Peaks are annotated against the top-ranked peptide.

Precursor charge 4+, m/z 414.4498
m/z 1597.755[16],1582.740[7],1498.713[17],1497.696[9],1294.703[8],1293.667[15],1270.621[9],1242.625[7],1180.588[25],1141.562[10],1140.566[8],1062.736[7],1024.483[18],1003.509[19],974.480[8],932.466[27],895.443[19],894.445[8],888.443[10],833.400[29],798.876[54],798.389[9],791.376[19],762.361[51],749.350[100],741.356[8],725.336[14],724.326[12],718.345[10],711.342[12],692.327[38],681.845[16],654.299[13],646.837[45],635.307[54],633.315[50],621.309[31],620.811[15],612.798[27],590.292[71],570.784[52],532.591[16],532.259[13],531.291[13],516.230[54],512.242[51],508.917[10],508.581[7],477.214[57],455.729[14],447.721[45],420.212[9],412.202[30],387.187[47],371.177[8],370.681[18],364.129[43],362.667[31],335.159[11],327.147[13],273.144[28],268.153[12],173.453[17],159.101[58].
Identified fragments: 749.350 is c13^2 | 590.292 is z10^2 | 159.101 is z1 | 477.214 is c4 | 516.230 is z4 | 635.307 is c11^2 | 570.784 is c10^2 | 512.242 is z9^2 | 762.361 is c6 | 633.315 is c5 | 387.187 is z3 | 447.721 is z8^2 | 646.837 is z11^2 | 364.129 is c3 | 692.327 is c12^2 | 362.667 is z6^2 | 412.202 is z7^2 | 833.400 is c7 | 273.144 is z2 | 932.466 is c8 | 1180.588 is z10+H | 895.443 is z8+H | 1003.509 is c9 | 1024.483 is z9+H | 1293.667 is z11+H | 725.336 is z6+H | 327.147 is z5^2 | 654.299 is z5+H | 724.326 is z6 | 1141.562 is c10 iso1 | 508.917 is z13^3 iso1 | 1497.696 is c13 | 1140.566 is c10 | 508.581 is z13^3
Top hit: DAC(cam)LREAVAHENNR
Est. probability: 0.99
Molecular formula: C65H107N25O24S
Theoretical neutral mass: 1653.7642 Da
Precursor mass error: +3.6 ppm
Bond coverage: 12 of 13
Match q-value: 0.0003
Protein match: Gamma-soluble NSF attachment protein (Napg, Q9CWZ7)
Residues: 56-69
Neutral mass: 1653.770 Da

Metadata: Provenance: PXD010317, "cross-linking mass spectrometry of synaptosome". The origin of the sample is Mus musculus. Sample conditions: run type: fraction series; strain: C57BL/6; material: cerebellum; extract: synaptosome fraction; treatment: DSSO cross-linking; fraction: SCX fraction 19. Digestion of the proteins employed trypsin. Instrument and fragmentation method: LTQ Orbitrap Elite, ETD.